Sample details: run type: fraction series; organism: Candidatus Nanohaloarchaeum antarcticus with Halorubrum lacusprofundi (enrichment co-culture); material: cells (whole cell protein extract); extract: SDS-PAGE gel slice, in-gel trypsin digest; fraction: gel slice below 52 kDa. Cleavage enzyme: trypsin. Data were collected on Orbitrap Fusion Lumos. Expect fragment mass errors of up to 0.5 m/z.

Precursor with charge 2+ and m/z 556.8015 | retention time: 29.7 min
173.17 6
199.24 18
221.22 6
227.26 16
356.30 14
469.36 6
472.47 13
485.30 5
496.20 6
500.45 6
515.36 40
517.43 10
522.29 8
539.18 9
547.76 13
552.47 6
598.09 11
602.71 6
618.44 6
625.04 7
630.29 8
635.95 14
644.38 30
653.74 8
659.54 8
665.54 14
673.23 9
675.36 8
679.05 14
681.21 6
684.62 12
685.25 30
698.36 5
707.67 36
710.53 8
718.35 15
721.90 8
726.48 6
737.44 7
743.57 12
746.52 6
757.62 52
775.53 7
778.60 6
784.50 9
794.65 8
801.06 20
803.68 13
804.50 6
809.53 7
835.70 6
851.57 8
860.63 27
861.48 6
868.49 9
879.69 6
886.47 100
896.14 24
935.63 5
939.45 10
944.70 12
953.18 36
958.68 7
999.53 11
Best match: LLELEPNER 99%
Elemental formula: C48H81N13O17
Calculated monoisotopic mass: 1111.5873 Da
Precursor mass error: +1.0 ppm
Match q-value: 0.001
Precursor neutral mass: 1111.588 Da
Assignments: 515.36 y4, 644.38 y5, 757.62 y6, 886.47 y7, 999.53 y8, 500.45 y8²⁺, 227.26 b2, 356.30 b3, 469.36 b4, 809.53 b7, 868.49 y7-H2O, 199.24 a2, 547.76 precursor-H2O²⁺